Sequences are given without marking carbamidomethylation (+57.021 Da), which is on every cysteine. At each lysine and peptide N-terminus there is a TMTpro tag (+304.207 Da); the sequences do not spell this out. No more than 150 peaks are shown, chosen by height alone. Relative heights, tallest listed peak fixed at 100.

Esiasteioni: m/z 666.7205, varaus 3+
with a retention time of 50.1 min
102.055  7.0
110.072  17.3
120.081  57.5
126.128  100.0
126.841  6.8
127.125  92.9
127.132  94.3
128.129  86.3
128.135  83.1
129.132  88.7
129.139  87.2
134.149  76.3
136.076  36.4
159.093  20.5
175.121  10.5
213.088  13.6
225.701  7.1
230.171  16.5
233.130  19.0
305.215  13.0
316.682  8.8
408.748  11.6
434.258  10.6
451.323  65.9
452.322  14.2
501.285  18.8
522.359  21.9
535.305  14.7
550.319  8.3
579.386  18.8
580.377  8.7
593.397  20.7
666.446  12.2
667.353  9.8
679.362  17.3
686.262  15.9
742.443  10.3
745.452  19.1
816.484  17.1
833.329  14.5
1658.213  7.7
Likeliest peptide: ETPLANAAFWAAK
Assignment confidence: 99%
Not ruled out: none
Theoretical neutral mass: 1997.1231 Da | Intensity explained: 77% | Residues whose order the peaks leave open: P3-L4, N6-W10
Annotation:
ion	m/z
y1+	451.323
y2+	522.359
y3+	593.397
b1+	434.258
b2+	535.305
b4+	745.452
b5+	816.484
imm E	102.055
imm F	120.081
imm W	159.093
whole tag	305.215
reporter	126.128
reporter	127.125
reporter	127.132
reporter	128.129
reporter	128.135
reporter	129.132
reporter	129.139
reporter	134.149
y1+ M+1	452.322

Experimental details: This sample is of Mus musculus origin. The sample: material: medial prefrontal cortex. Enzyme used for proteolysis: trypsin. The instrument used was Orbitrap Fusion Lumos.